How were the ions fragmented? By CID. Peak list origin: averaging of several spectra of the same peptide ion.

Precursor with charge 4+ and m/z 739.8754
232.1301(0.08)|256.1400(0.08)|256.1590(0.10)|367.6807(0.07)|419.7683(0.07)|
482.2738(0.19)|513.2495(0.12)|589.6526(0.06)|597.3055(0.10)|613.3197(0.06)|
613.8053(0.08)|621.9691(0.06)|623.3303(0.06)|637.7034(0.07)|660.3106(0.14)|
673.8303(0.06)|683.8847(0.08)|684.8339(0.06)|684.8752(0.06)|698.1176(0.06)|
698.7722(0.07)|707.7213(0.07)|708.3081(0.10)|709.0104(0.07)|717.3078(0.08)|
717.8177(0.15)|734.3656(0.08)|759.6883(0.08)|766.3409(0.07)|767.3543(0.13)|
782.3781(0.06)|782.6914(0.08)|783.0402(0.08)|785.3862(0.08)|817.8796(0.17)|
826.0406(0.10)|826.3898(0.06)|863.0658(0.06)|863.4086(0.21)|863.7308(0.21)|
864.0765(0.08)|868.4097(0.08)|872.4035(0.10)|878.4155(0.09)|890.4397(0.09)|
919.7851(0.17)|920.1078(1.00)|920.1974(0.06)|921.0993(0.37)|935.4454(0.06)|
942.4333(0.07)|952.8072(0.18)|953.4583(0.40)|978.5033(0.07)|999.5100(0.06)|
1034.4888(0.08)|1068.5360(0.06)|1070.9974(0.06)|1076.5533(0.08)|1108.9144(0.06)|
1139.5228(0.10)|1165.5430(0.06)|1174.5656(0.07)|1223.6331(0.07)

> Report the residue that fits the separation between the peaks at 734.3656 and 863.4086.
The difference is 129.0430, which corresponds to glutamate (E), residue mass 129.0426.

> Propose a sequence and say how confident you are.
VVGILEGHGVDFVTVDVLDEEHN[Deamidated]HGLR
Estimated confidence: high, 99%
Alternative assignments: none

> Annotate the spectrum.
256.16 b3, 367.68 y6++, 482.27 y4, 597.31 y5, 660.31 y11++, 717.31 y6-NH3, 717.82 y12++, 734.37 y6, 767.35 y13++, 782.69 y21+++, 817.88 y14++, 863.41 y7, 890.44 b25+++, 920.11 y25+++, 1076.55 b11, 1223.63 b12

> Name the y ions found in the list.
y4, y5, y6, y7, y11, y12, y13, y14, y21 and y25.

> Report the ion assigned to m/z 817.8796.
What appears at m/z 817.8796 is y14++, namely the last 14 residues (TVDVLDEEHNHGLR), charge 2+.